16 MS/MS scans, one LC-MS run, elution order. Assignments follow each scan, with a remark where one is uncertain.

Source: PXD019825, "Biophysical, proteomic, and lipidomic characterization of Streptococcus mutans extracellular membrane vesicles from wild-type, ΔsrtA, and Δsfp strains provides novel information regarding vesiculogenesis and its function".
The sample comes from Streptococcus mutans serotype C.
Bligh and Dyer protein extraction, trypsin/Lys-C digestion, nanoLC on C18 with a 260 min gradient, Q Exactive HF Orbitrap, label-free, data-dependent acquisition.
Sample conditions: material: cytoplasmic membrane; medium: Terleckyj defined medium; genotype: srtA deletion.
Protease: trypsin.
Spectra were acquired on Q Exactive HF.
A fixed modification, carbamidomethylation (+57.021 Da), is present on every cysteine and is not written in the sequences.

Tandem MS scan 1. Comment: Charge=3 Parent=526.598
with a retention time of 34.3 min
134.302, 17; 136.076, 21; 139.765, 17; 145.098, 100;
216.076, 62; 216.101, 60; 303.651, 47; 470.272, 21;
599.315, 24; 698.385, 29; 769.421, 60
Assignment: TASEYSGLAVESHVK - 0.90
Assignments:
134.302, 17 "unknown"; 136.076, 21 "imm. Y"; 139.765, 17 "unknown"; 145.098, 100 "a2";
216.076, 62 "unknown"; 216.101, 60 "unknown"; 303.651, 47 "unknown"; 470.272, 21 "y4";
599.315, 24 "y5"; 698.385, 29 "y6"; 769.421, 60 "y7"

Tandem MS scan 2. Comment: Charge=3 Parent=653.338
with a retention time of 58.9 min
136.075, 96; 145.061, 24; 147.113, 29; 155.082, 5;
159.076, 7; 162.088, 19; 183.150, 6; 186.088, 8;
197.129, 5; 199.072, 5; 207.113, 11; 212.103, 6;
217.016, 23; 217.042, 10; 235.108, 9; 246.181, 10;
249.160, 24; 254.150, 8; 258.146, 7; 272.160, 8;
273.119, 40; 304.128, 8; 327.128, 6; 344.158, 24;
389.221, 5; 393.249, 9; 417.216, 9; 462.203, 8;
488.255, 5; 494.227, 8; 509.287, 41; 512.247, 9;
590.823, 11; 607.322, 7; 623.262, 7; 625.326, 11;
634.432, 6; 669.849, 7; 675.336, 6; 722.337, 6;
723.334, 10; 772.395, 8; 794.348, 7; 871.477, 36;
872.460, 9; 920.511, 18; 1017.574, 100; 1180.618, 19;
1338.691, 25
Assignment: SGQAYIGTYPNGDKIFVK - 0.99
Assignments:
136.075, 96 "imm. Y"; 145.061, 24 "b2"; 147.113, 29 "y1"; 155.082, 5 "unknown";
159.076, 7 "GT internal"; 162.088, 19 "unknown"; 183.150, 6 "unknown"; 186.088, 8 "GQ internal";
197.129, 5 "y3++"; 199.072, 5 "unknown"; 207.113, 11 "AY-CO internal"; 212.103, 6 "PN internal";
217.016, 23 "unknown"; 217.042, 10 "unknown"; 235.108, 9 "AY internal"; 246.181, 10 "y2";
249.160, 24 "unknown"; 254.150, 8 "IGT-H2O internal"; 258.146, 7 "unknown"; 272.160, 8 "IGT internal";
273.119, 40 "b3"; 304.128, 8 "unknown"; 327.128, 6 "b4-NH3"; 344.158, 24 "b4";
389.221, 5 "unknown"; 393.249, 9 "y3"; 417.216, 9 "unknown"; 462.203, 8 "unknown";
488.255, 5 "unknown"; 494.227, 8 "unknown"; 509.287, 41 "y9++"; 512.247, 9 "PNGDK internal";
590.823, 11 "y10++"; 607.322, 7 "unknown"; 623.262, 7 "unknown"; 625.326, 11 "PNGDKI internal";
634.432, 6 "y5"; 669.849, 7 "y12++"; 675.336, 6 "unknown"; 722.337, 6 "unknown";
723.334, 10 "unknown"; 772.395, 8 "unknown"; 794.348, 7 "unknown"; 871.477, 36 "unknown";
872.460, 9 "unknown"; 920.511, 18 "y8"; 1017.574, 100 "y9"; 1180.618, 19 "y10";
1338.691, 25 "y12"

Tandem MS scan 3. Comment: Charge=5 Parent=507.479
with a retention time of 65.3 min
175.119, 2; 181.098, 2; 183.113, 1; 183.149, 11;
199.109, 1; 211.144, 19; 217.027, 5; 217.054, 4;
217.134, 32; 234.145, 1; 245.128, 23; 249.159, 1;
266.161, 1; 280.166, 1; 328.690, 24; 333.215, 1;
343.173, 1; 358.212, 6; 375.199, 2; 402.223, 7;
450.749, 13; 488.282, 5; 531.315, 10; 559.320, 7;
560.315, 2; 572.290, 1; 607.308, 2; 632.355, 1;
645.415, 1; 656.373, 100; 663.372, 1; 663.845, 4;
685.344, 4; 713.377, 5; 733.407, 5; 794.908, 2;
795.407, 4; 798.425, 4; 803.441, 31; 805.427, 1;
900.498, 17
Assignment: HRYVEIKDGDLVYIVTTPTVSK - 0.90
Assignments:
175.119, 2 "unknown"; 181.098, 2 "unknown"; 183.113, 1 "unknown"; 183.149, 11 "unknown";
199.109, 1 "unknown"; 211.144, 19 "unknown"; 217.027, 5 "unknown"; 217.054, 4 "unknown";
217.134, 32 "unknown"; 234.145, 1 "y2"; 245.128, 23 "unknown"; 249.159, 1 "unknown";
266.161, 1 "y5++"; 280.166, 1 "unknown"; 328.690, 24 "unknown"; 333.215, 1 "y3";
343.173, 1 "b5++"; 358.212, 6 "unknown"; 375.199, 2 "unknown"; 402.223, 7 "unknown";
450.749, 13 "unknown"; 488.282, 5 "unknown"; 531.315, 10 "y5"; 559.320, 7 "unknown";
560.315, 2 "unknown"; 572.290, 1 "unknown"; 607.308, 2 "b10++"; 632.355, 1 "y6";
645.415, 1 "unknown"; 656.373, 100 "unknown"; 663.372, 1 "unknown"; 663.845, 4 "b11++";
685.344, 4 "b5"; 713.377, 5 "b12++"; 733.407, 5 "y7"; 794.908, 2 "b13++";
795.407, 4 "unknown"; 798.425, 4 "b6"; 803.441, 31 "unknown"; 805.427, 1 "unknown";
900.498, 17 "unknown"
Likely co-fragmented peptide: IPFPALAER (2+, m/z 507.29): 175.12 [y1], 211.14 [b2], 358.21 [b3], 375.20 [y3], 488.28 [y4], 559.32 [y5], 656.37 [y6], 803.44 [y7], 900.50 [y8]

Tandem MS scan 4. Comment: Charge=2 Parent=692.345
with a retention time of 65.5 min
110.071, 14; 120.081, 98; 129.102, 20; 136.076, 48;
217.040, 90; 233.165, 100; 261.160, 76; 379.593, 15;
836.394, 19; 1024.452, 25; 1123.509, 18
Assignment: FLVSTGSDLEGMK - 0.90
Assignments:
110.071, 14 "unknown"; 120.081, 98 "imm. F"; 129.102, 20 "y1-H2O"; 136.076, 48 "unknown";
217.040, 90 "unknown"; 233.165, 100 "a2"; 261.160, 76 "b2"; 379.593, 15 "unknown";
836.394, 19 "y8"; 1024.452, 25 "y10"; 1123.509, 18 "y11"

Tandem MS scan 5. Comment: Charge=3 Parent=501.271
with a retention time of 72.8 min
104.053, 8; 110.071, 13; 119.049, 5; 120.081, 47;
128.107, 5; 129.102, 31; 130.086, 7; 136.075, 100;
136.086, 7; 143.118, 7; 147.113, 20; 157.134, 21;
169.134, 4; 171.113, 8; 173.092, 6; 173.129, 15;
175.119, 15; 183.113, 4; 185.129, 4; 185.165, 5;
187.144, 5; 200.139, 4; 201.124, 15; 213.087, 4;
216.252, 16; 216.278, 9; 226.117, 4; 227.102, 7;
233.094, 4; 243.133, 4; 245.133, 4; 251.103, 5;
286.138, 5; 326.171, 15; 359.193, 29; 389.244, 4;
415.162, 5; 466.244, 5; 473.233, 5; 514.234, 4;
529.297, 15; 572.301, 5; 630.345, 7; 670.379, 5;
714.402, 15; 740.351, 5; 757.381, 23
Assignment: VTIFNGLGQVNPDK - 0.90
Assignments:
104.053, 8 "unknown"; 110.071, 13 "unknown"; 119.049, 5 "unknown"; 120.081, 47 "imm. F";
128.107, 5 "unknown"; 129.102, 31 "y1-H2O"; 130.086, 7 "y1-NH3"; 136.075, 100 "unknown";
136.086, 7 "unknown"; 143.118, 7 "unknown"; 147.113, 20 "y1"; 157.134, 21 "unknown";
169.134, 4 "unknown"; 171.113, 8 "unknown"; 173.092, 6 "unknown"; 173.129, 15 "a2";
175.119, 15 "unknown"; 183.113, 4 "b2-H2O"; 185.129, 4 "unknown"; 185.165, 5 "unknown";
187.144, 5 "unknown"; 200.139, 4 "unknown"; 201.124, 15 "b2"; 213.087, 4 "unknown";
216.252, 16 "unknown"; 216.278, 9 "unknown"; 226.117, 4 "unknown"; 227.102, 7 "unknown";
233.094, 4 "unknown"; 243.133, 4 "unknown"; 245.133, 4 "unknown"; 251.103, 5 "unknown";
286.138, 5 "unknown"; 326.171, 15 "unknown"; 359.193, 29 "y3"; 389.244, 4 "unknown";
415.162, 5 "unknown"; 466.244, 5 "unknown"; 473.233, 5 "y4"; 514.234, 4 "unknown";
529.297, 15 "unknown"; 572.301, 5 "y5"; 630.345, 7 "unknown"; 670.379, 5 "unknown";
714.402, 15 "unknown"; 740.351, 5 "y7-NH3"; 757.381, 23 "y7"

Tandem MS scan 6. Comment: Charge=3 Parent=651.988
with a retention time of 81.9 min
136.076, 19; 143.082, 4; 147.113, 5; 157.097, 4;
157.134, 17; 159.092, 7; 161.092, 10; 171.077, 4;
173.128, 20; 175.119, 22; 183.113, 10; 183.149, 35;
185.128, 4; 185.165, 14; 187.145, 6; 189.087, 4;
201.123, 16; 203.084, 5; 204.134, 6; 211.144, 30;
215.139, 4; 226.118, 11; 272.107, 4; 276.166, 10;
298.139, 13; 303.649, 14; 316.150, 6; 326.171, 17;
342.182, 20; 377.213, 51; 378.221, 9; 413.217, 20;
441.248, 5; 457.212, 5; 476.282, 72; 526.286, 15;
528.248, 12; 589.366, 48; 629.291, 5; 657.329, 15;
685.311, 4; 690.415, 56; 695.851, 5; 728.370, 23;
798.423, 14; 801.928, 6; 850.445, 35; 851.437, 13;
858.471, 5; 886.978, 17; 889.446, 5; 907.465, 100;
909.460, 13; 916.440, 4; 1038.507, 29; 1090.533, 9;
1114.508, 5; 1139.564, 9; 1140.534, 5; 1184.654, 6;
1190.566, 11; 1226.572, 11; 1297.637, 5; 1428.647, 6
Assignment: VTDPIMASTMGCTLVTTR - 0.99
Assignments:
136.076, 19 "unknown"; 143.082, 4 "unknown"; 147.113, 5 "unknown"; 157.097, 4 "unknown";
157.134, 17 "unknown"; 159.092, 7 "unknown"; 161.092, 10 "ST-CO internal"; 171.077, 4 "ST-H2O internal";
173.128, 20 "a2"; 175.119, 22 "y1"; 183.113, 10 "b2-H2O"; 183.149, 35 "PI-CO internal";
185.128, 4 "unknown"; 185.165, 14 "unknown"; 187.145, 6 "TL-CO internal"; 189.087, 4 "ST internal";
201.123, 16 "b2"; 203.084, 5 "MA internal"; 204.134, 6 "unknown"; 211.144, 30 "PI internal";
215.139, 4 "TL internal"; 226.118, 11 "unknown"; 272.107, 4 "unknown"; 276.166, 10 "y2";
298.139, 13 "b3-H2O"; 303.649, 14 "unknown"; 316.150, 6 "b3"; 326.171, 17 "DPI internal";
342.182, 20 "PIM internal"; 377.213, 51 "y3"; 378.221, 9 "unknown"; 413.217, 20 "unknown";
441.248, 5 "unknown"; 457.212, 5 "DPIM internal"; 476.282, 72 "y4"; 526.286, 15 "b5";
528.248, 12 "unknown"; 589.366, 48 "y5"; 629.291, 5 "unknown"; 657.329, 15 "b6";
685.311, 4 "unknown"; 690.415, 56 "y6"; 695.851, 5 "unknown"; 728.370, 23 "b7";
798.423, 14 "unknown"; 801.928, 6 "unknown"; 850.445, 35 "y7"; 851.437, 13 "unknown";
858.471, 5 "unknown"; 886.978, 17 "unknown"; 889.446, 5 "y8-H2O"; 907.465, 100 "y8";
909.460, 13 "unknown"; 916.440, 4 "b9"; 1038.507, 29 "y9"; 1090.533, 9 "unknown";
1114.508, 5 "unknown"; 1139.564, 9 "y10"; 1140.534, 5 "unknown"; 1184.654, 6 "unknown";
1190.566, 11 "unknown"; 1226.572, 11 "unknown"; 1297.637, 5 "unknown"; 1428.647, 6 "unknown"

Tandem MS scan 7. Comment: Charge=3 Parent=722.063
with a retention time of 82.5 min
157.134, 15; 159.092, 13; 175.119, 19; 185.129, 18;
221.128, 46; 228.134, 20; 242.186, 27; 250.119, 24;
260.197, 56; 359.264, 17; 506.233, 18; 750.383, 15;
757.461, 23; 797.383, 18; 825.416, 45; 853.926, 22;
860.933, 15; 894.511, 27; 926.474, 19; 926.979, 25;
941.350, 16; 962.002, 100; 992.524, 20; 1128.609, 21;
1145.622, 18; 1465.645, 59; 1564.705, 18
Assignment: IKAFLDRFIEEDNDVVIK - 0.90
Assignments:
157.134, 15 "unknown"; 159.092, 13 "unknown"; 175.119, 19 "unknown"; 185.129, 18 "unknown";
221.128, 46 "unknown"; 228.134, 20 "unknown"; 242.186, 27 "b2"; 250.119, 24 "unknown";
260.197, 56 "y2"; 359.264, 17 "y3"; 506.233, 18 "unknown"; 750.383, 15 "unknown";
757.461, 23 "unknown"; 797.383, 18 "unknown"; 825.416, 45 "unknown"; 853.926, 22 "b14++";
860.933, 15 "unknown"; 894.511, 27 "unknown"; 926.474, 19 "y15++"; 926.979, 25 "y15++ 13C";
941.350, 16 "unknown"; 962.002, 100 "y16++"; 992.524, 20 "unknown"; 1128.609, 21 "unknown";
1145.622, 18 "unknown"; 1465.645, 59 "unknown"; 1564.705, 18 "unknown"

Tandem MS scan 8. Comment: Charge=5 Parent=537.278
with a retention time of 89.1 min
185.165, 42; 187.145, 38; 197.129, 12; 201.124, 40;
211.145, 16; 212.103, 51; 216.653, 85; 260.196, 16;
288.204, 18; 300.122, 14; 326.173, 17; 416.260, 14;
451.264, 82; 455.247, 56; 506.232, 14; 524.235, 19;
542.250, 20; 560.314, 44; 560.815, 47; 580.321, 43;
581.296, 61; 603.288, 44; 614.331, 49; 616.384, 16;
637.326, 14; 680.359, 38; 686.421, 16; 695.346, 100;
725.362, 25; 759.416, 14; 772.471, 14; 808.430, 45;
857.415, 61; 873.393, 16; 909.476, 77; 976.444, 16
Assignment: TKDIMNHFFAFPNPITLDNYKR - 0.90
Assignments:
185.165, 42 "unknown"; 187.145, 38 "unknown"; 197.129, 12 "unknown"; 201.124, 40 "unknown";
211.145, 16 "unknown"; 212.103, 51 "unknown"; 216.653, 85 "unknown"; 260.196, 16 "unknown";
288.204, 18 "unknown"; 300.122, 14 "unknown"; 326.173, 17 "unknown"; 416.260, 14 "unknown";
451.264, 82 "unknown"; 455.247, 56 "y7++"; 506.232, 14 "unknown"; 524.235, 19 "unknown";
542.250, 20 "unknown"; 560.314, 44 "y9++"; 560.815, 47 "y9++ 13C"; 580.321, 43 "y4";
581.296, 61 "unknown"; 603.288, 44 "b10++"; 614.331, 49 "unknown"; 616.384, 16 "unknown";
637.326, 14 "unknown"; 680.359, 38 "unknown"; 686.421, 16 "unknown"; 695.346, 100 "y5";
725.362, 25 "b12++"; 759.416, 14 "unknown"; 772.471, 14 "unknown"; 808.430, 45 "y6";
857.415, 61 "unknown"; 873.393, 16 "unknown"; 909.476, 77 "y7"; 976.444, 16 "unknown"

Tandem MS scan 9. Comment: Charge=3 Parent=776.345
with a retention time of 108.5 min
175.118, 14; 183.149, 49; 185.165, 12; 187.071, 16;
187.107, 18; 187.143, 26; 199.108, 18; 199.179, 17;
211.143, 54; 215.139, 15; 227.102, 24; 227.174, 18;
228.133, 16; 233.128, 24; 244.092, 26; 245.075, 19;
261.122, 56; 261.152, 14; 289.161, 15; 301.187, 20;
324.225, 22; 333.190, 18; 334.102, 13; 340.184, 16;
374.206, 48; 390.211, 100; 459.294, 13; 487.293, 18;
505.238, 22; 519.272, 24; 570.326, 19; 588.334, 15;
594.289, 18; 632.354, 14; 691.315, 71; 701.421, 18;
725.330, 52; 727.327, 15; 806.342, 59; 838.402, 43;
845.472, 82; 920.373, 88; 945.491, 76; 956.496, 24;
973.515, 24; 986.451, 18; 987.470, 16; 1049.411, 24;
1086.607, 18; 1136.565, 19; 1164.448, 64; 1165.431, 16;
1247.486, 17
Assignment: YPIITIEDAM(+15.99)DENDWDGWK - 0.99
Assignments:
175.118, 14 "unknown"; 183.149, 49 "PI-CO internal"; 185.165, 12 "unknown"; 187.071, 16 "DA internal";
187.107, 18 "unknown"; 187.143, 26 "IT-CO internal"; 199.108, 18 "unknown"; 199.179, 17 "II-CO internal";
211.143, 54 "PI internal"; 215.139, 15 "IT internal"; 227.102, 24 "unknown"; 227.174, 18 "II internal";
228.133, 16 "unknown"; 233.128, 24 "a2"; 244.092, 26 "EN internal"; 245.075, 19 "ED internal";
261.122, 56 "b2"; 261.152, 14 "unknown"; 289.161, 15 "unknown"; 301.187, 20 "unknown";
324.225, 22 "PII internal"; 333.190, 18 "y2"; 334.102, 13 "unknown"; 340.184, 16 "unknown";
374.206, 48 "b3"; 390.211, 100 "y3"; 459.294, 13 "a4"; 487.293, 18 "b4";
505.238, 22 "y4"; 519.272, 24 "unknown"; 570.326, 19 "b5-H2O"; 588.334, 15 "b5";
594.289, 18 "unknown"; 632.354, 14 "unknown"; 691.315, 71 "y5"; 701.421, 18 "b6";
725.330, 52 "unknown"; 727.327, 15 "unknown"; 806.342, 59 "y6"; 838.402, 43 "unknown";
845.472, 82 "unknown"; 920.373, 88 "y7"; 945.491, 76 "b8"; 956.496, 24 "unknown";
973.515, 24 "unknown"; 986.451, 18 "unknown"; 987.470, 16 "unknown"; 1049.411, 24 "y8";
1086.607, 18 "unknown"; 1136.565, 19 "unknown"; 1164.448, 64 "y9"; 1165.431, 16 "unknown";
1247.486, 17 "y10-CH4SO"

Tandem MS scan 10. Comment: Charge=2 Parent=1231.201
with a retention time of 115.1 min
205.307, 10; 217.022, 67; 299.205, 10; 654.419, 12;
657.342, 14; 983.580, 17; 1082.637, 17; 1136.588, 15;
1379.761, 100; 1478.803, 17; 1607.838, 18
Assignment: AKVILESIEVPEPVIQLMVEPK - 0.60
Assignments:
205.307, 10 "unknown"; 217.022, 67 "unknown"; 299.205, 10 "b3"; 654.419, 12 "b6";
657.342, 14 "unknown"; 983.580, 17 "b9"; 1082.637, 17 "b10"; 1136.588, 15 "unknown";
1379.761, 100 "y12"; 1478.803, 17 "y13"; 1607.838, 18 "unknown"

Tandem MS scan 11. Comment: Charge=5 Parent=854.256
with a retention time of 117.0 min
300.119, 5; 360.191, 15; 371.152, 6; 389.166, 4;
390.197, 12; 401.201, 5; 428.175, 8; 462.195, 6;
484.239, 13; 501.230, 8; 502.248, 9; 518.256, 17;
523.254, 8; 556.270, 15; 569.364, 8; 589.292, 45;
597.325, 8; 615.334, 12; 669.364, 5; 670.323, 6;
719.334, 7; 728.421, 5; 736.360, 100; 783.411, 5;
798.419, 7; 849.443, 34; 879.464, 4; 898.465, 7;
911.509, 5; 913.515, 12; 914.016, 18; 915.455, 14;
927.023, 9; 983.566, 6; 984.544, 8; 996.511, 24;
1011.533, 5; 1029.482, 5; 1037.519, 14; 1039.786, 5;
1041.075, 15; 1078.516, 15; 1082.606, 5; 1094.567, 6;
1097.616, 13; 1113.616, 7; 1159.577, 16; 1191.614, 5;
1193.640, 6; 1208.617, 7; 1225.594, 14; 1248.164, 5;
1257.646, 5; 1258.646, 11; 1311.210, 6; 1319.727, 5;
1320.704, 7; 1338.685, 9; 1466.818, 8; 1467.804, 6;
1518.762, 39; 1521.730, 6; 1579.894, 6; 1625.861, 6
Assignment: ISAETIIKEQGLDNLKVIDLPSDQKPYVYFIFAQDQK - 0.99
Assignments:
300.119, 5 "PSD internal"; 360.191, 15 "PYV internal"; 371.152, 6 "unknown"; 389.166, 4 "SAET internal";
390.197, 12 "y3"; 401.201, 5 "b4"; 428.175, 8 "PSDQ internal"; 462.195, 6 "FAQD internal";
484.239, 13 "b5-H2O"; 501.230, 8 "y4-NH3"; 502.248, 9 "b5"; 518.256, 17 "y4";
523.254, 8 "PYVY internal"; 556.270, 15 "PSDQK internal"; 569.364, 8 "unknown"; 589.292, 45 "y5";
597.325, 8 "b6-H2O"; 615.334, 12 "b6"; 669.364, 5 "unknown"; 670.323, 6 "PYVYF internal";
719.334, 7 "y6-NH3"; 728.421, 5 "b7"; 736.360, 100 "y6"; 783.411, 5 "unknown";
798.419, 7 "unknown"; 849.443, 34 "y7"; 879.464, 4 "unknown"; 898.465, 7 "unknown";
911.509, 5 "unknown"; 913.515, 12 "unknown"; 914.016, 18 "unknown"; 915.455, 14 "unknown";
927.023, 9 "b17++"; 983.566, 6 "b18++"; 984.544, 8 "unknown"; 996.511, 24 "y8";
1011.533, 5 "unknown"; 1029.482, 5 "unknown"; 1037.519, 14 "y17++"; 1039.786, 5 "unknown";
1041.075, 15 "b19++"; 1078.516, 15 "unknown"; 1082.606, 5 "unknown"; 1094.567, 6 "unknown";
1097.616, 13 "b20++"; 1113.616, 7 "b10"; 1159.577, 16 "y9"; 1191.614, 5 "unknown";
1193.640, 6 "unknown"; 1208.617, 7 "unknown"; 1225.594, 14 "unknown"; 1248.164, 5 "unknown";
1257.646, 5 "y21++"; 1258.646, 11 "y10"; 1311.210, 6 "b24++"; 1319.727, 5 "unknown";
1320.704, 7 "unknown"; 1338.685, 9 "unknown"; 1466.818, 8 "unknown"; 1467.804, 6 "unknown";
1518.762, 39 "y12"; 1521.730, 6 "unknown"; 1579.894, 6 "unknown"; 1625.861, 6 "b15"

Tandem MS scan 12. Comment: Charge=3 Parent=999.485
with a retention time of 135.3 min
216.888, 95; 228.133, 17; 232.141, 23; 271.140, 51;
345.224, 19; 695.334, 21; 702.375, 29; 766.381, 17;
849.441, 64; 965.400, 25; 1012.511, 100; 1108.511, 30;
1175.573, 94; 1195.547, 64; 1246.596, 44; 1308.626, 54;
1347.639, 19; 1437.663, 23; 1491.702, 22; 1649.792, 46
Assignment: AAQYVEDGMIVGLGTGSTAYYFVEEIGR - 0.90
Assignments:
216.888, 95 "unknown"; 228.133, 17 "GLG internal"; 232.141, 23 "y2"; 271.140, 51 "b3";
345.224, 19 "y3"; 695.334, 21 "unknown"; 702.375, 29 "y6"; 766.381, 17 "unknown";
849.441, 64 "y7"; 965.400, 25 "b9"; 1012.511, 100 "y8"; 1108.511, 30 "unknown";
1175.573, 94 "y9"; 1195.547, 64 "unknown"; 1246.596, 44 "y10"; 1308.626, 54 "unknown";
1347.639, 19 "b13"; 1437.663, 23 "unknown"; 1491.702, 22 "y13"; 1649.792, 46 "b17"

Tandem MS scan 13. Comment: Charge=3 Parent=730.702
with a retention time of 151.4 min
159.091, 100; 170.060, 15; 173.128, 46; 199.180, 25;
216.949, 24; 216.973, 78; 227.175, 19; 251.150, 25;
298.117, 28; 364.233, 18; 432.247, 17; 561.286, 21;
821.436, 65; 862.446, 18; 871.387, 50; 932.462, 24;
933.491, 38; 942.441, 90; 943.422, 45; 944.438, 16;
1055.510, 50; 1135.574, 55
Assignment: HIISSSMDAIWQFIEDVAK - 0.90
Assignments:
159.091, 100 "imm. W"; 170.060, 15 "unknown"; 173.128, 46 "unknown"; 199.180, 25 "II-CO internal";
216.949, 24 "unknown"; 216.973, 78 "unknown"; 227.175, 19 "II internal"; 251.150, 25 "b2";
298.117, 28 "unknown"; 364.233, 18 "b3"; 432.247, 17 "y4"; 561.286, 21 "y5";
821.436, 65 "y7"; 862.446, 18 "unknown"; 871.387, 50 "b8"; 932.462, 24 "y8-NH3";
933.491, 38 "unknown"; 942.441, 90 "b9"; 943.422, 45 "unknown"; 944.438, 16 "unknown";
1055.510, 50 "b10"; 1135.574, 55 "y9"

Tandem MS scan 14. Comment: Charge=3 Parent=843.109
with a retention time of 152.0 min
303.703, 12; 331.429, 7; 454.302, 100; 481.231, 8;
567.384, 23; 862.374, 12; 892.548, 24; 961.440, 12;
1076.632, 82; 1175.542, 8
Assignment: GVQM(+15.99)MLDAVVDYLPSPLDIPPIK - 0.45 / GVQMM(+15.99)LDAVVDYLPSPLDIPPIK - 0.45
Assignments for the leading candidate:
303.703, 12 "unknown"; 331.429, 7 "unknown"; 454.302, 100 "y4"; 481.231, 8 "unknown";
567.384, 23 "y5"; 862.374, 12 "b8"; 892.548, 24 "y8"; 961.440, 12 "b9";
1076.632, 82 "y10"; 1175.542, 8 "b11"

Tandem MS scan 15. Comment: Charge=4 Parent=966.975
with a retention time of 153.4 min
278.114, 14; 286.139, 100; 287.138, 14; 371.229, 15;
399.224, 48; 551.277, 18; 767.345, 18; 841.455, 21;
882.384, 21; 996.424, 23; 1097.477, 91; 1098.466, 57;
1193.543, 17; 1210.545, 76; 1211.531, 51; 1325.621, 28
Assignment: AVDILYNEMGETFAPLKTWSQFILTNDTDFEQK - 0.90
Assignments:
278.114, 14 "YN internal"; 286.139, 100 "b3"; 287.138, 14 "unknown"; 371.229, 15 "a4";
399.224, 48 "b4"; 551.277, 18 "y4"; 767.345, 18 "y6"; 841.455, 21 "unknown";
882.384, 21 "y7"; 996.424, 23 "y8"; 1097.477, 91 "y9"; 1098.466, 57 "unknown";
1193.543, 17 "y10-NH3"; 1210.545, 76 "y10"; 1211.531, 51 "unknown"; 1325.621, 28 "unknown"

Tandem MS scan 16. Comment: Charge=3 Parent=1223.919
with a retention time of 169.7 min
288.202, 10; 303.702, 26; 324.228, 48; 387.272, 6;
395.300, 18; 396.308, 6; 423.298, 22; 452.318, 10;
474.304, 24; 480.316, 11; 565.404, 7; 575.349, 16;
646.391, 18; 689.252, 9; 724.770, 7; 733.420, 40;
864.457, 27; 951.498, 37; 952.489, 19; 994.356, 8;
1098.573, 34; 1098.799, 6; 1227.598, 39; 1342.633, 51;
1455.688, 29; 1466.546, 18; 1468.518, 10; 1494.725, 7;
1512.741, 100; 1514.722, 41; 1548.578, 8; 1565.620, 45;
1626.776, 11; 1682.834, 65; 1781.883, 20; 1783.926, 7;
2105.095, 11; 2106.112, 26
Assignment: WAGMCGEMAGDQTAVPLLVGIGLDEFSMSATSVLR - 0.99
Assignments:
288.202, 10 "y2"; 303.702, 26 "unknown"; 324.228, 48 "PLL internal"; 387.272, 6 "y3";
395.300, 18 "unknown"; 396.308, 6 "unknown"; 423.298, 22 "VPLL internal"; 452.318, 10 "unknown";
474.304, 24 "y4"; 480.316, 11 "PLLVG internal"; 565.404, 7 "unknown"; 575.349, 16 "y5";
646.391, 18 "y6"; 689.252, 9 "unknown"; 724.770, 7 "unknown"; 733.420, 40 "y7";
864.457, 27 "y8"; 951.498, 37 "y9"; 952.489, 19 "unknown"; 994.356, 8 "b9";
1098.573, 34 "y10"; 1098.799, 6 "unknown"; 1227.598, 39 "y11"; 1342.633, 51 "y12";
1455.688, 29 "y13"; 1466.546, 18 "b14"; 1468.518, 10 "unknown"; 1494.725, 7 "y14-H2O";
1512.741, 100 "y14"; 1514.722, 41 "unknown"; 1548.578, 8 "b15-NH3"; 1565.620, 45 "b15";
1626.776, 11 "unknown"; 1682.834, 65 "y16"; 1781.883, 20 "y17"; 1783.926, 7 "unknown";
2105.095, 11 "y20"; 2106.112, 26 "y20 13C"